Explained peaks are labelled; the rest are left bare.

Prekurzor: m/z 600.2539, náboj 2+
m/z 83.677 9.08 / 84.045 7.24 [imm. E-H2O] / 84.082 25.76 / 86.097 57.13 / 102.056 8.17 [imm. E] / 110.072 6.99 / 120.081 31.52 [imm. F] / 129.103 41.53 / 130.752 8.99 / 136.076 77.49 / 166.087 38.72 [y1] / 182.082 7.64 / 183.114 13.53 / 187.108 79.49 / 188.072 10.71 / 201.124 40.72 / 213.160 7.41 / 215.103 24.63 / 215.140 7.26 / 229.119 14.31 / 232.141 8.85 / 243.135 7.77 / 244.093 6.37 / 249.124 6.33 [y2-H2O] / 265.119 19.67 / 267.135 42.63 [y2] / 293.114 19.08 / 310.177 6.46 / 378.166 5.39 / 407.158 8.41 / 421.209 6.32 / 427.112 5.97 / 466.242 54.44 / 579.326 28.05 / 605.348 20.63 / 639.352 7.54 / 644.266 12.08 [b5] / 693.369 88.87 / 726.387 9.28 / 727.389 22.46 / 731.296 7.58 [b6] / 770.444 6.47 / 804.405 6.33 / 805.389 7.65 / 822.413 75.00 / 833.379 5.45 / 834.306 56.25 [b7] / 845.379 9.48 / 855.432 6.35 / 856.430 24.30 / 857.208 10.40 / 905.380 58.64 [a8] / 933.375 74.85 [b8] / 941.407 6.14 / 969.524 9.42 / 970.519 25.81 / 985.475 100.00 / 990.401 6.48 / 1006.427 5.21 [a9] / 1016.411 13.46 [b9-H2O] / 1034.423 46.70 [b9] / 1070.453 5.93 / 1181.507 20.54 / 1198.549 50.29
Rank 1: RENEDSCVTF (almost certain)
Chemical formula: C48H74N14O20S
Precursor mass error: +0.7 ppm
Intensity explained: 27%
Cleavages seen: 5 of 9
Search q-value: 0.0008
Source protein: DNA nucleotidylexotransferase (DNTT, P04053)
Observed mass: 1198.493 Da

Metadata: The sample was obtained from Homo sapiens. The study sought tumor-specific antigens for an anti-leukemia vaccine by deep profiling of MHC class I-presented peptides from primary acute myeloid leukemia samples of 19 patients. Immunopeptidomes were searched against personalized canonical proteomes derived from each patient's RNA sequencing. One patient sample was expanded as a xenograft tumor in immunodeficient mice. The sample: material: xenograft tumor from NSG mouse; clinical group: acute myeloid leukemia; extract: MHC class I peptides. The analysis was done without digesting the sample with a protease. Instrument | Q Exactive HF.